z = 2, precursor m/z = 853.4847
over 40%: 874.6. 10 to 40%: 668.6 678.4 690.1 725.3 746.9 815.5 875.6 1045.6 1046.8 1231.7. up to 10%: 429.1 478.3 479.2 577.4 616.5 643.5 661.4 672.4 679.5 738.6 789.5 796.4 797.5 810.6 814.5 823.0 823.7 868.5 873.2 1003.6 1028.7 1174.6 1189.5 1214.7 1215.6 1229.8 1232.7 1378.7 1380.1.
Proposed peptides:
- TLLFGEK[Carbamyl]PVTVFGVR | 90%
Chemical formula: C80H128N20O21
Monoisotopic mass: 1704.9563 Da
Cleavages seen: 9 of 14
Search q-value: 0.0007
Residues the ladder does not order: T1-L2, P8-V9, F12-R15
Labelled peaks: 478.3: y4, 479.2: y4 iso1, 577.4: y5, 616.5: y11(2+), 643.5: b6-H2O, 678.4: y6, 679.5: y6 iso1, 690.1: y12(2+), 746.9: y13(2+), 814.5: b7-H2O, 815.5: b7-NH3, 874.6: y8, 875.6: y8 iso1, 1045.6: y9, 1174.6: y10, 1214.7: y11-NH3, 1215.6: y11-NH3 iso1, 1231.7: y11, 1232.7: y11 iso1, 1378.7: y12

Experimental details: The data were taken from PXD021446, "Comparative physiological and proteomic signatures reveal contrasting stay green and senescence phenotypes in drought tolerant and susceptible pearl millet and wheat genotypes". The study's record names Triticum aestivum and [Pennisetum] glaucum subsp. monodii. Conditions of this sample: extract: total protein, SDS-PAGE pre-fractionated, in-gel tryptic digest. The proteins had been digested by trypsin. Which instrument and fragmentation? LTQ Orbitrap Elite and CID. Fragments were measured at unit resolution, so match them within 0.5 m/z.